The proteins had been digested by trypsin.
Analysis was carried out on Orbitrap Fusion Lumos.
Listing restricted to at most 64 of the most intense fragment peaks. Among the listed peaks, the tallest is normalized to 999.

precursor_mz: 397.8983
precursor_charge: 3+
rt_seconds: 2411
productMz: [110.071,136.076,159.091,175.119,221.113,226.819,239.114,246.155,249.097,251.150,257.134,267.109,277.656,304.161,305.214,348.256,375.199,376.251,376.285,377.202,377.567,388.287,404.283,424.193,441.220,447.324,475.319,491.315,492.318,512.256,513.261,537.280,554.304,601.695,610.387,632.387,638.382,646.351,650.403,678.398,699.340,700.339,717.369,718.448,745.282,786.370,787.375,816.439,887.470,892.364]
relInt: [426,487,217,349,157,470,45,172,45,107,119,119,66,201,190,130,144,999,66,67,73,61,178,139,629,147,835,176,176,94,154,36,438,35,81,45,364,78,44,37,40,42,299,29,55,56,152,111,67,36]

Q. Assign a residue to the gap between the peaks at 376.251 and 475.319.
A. The distance between the peaks is 99.068, which fits the residue mass of valine (V), 99.068.

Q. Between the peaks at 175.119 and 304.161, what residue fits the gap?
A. The step is 129.042; glutamine (Q) with deamidation has residue mass 129.043 and matches it.

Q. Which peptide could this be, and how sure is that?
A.
* [+304.2071]-AVYLHQ[+0.9840]R (0.99)

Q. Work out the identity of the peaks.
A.
110.071	immonium H
136.076	immonium Y
175.119	y(1)
221.113	y(3)(2+)
239.114	HQ[+0.9840]-CO internal
251.150	LH internal
267.109	HQ[+0.9840] internal
277.656	y(4)(2+)
304.161	y(2)
305.214	cleaved tag
348.256	a(1)
376.251	b(1)
424.193	y(3)-NH3
441.220	y(3)
447.324	a(2)
475.319	b(2)
537.280	y(4)-NH3
554.304	y(4)
610.387	a(3)
638.382	b(3)
700.339	y(5)-NH3
717.369	y(5)
816.439	y(6)

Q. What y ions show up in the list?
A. y1, y2, y3, y4, y5 and y6.

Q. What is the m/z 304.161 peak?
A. The signal at m/z 304.161 is annotated y(2): the last 2 residues (QR), charge 1+.